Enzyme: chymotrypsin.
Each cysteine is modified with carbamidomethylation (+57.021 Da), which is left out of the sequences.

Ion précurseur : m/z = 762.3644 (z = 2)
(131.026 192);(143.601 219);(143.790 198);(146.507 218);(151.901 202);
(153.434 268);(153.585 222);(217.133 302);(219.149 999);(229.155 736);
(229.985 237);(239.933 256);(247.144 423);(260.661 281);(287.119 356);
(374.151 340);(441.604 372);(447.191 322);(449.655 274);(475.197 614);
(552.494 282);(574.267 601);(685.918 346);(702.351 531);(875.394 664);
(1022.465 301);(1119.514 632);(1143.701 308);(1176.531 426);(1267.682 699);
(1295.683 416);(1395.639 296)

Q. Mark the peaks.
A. a2+ = 219.149, y8+ = 875.394, y10+ = 1119.514, y4+ = 475.197, y5+ = 574.267, y11+ = 1176.531, b2+ = 247.144, y2+ = 287.119, y3+ = 374.151, internal PFSD = 447.191, y9+ = 1022.465

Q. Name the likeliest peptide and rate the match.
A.
  VFTGPFSDVVTSHM (0.99)

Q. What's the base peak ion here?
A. Assignment for m/z 219.149: a2+, i.e. the first 2 residues (VF), charge 1+, minus CO.

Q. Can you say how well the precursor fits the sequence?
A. Taking 762.3636 as the calculated m/z, the error equals +1.1 ppm.

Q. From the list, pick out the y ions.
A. y2, y3, y4, y5, y8, y9, y10 and y11.